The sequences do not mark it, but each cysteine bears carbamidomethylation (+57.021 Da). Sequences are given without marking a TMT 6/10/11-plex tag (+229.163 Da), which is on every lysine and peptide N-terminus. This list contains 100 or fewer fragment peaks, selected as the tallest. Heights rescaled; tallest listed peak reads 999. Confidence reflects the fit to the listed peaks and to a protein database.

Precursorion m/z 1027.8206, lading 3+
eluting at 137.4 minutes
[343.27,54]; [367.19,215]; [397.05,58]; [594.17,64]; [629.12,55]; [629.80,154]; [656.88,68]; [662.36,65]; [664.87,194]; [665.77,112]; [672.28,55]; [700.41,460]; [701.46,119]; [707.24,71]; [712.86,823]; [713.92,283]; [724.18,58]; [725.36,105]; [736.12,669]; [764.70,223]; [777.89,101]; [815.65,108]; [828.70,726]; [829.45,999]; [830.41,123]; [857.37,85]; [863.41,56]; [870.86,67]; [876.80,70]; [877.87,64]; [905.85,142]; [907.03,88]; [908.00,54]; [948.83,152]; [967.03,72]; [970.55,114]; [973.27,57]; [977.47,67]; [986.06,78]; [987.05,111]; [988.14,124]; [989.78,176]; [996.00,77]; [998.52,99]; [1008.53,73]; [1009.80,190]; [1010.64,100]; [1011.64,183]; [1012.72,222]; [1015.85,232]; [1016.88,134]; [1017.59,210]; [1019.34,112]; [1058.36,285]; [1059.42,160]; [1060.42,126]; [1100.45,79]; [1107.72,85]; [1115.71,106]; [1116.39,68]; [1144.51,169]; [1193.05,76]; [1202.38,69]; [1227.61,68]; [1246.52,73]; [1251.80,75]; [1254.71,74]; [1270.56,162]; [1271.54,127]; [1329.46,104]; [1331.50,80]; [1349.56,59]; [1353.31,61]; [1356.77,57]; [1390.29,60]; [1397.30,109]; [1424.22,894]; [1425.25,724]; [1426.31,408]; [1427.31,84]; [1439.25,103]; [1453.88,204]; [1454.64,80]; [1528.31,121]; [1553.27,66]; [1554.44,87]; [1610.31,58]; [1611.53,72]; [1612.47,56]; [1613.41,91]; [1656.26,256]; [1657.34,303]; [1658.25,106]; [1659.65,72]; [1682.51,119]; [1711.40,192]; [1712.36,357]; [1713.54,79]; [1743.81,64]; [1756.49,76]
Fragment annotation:
- 672.28: y6
- 1058.36: y9
- 1270.56: y11
- 712.86: y13 2+
- 857.37: b5
- 1115.71: b7
- 700.41: b11 2+
- 736.12: b12 2+
- 764.70: b13 2+
- 828.70: b14 2+
- 905.85: b16 2+
- 1254.71: b22 2+
- 1397.30: b25 2+
- 1453.88: b26 2+
- 1059.42: y9 iso1
- 1271.54: y11 iso1
Sequence: FVDEHEEAAAAAGEPGPDPCEVDGLLR selected as M+1
Confidence: 90%
Also possible: none
Modified residues: only the fixed ones; Elemental formula: C129[13C]4H203N34[15N]O47S; Calculated mass: 3079.4396 Da; Share of listed intensity explained: 27%; Backbone bonds with an ion: 12 of 26; Protein match: Actin-related protein 2/3 complex subunit 5-like protein (Arpc5l, Q9D898); Residues: 23-49; Taxon: Mus musculus; Order not shown by the fragments: F1-H5, P15-G16, P17-D18, P19-E21, D23-L25

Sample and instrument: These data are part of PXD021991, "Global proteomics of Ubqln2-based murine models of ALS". The study covers Homo sapiens and Mus musculus. Peptides were generated by digestion with trypsin. Fragmentation was done with CID. Fragment m/z values are accurate only to about 0.5.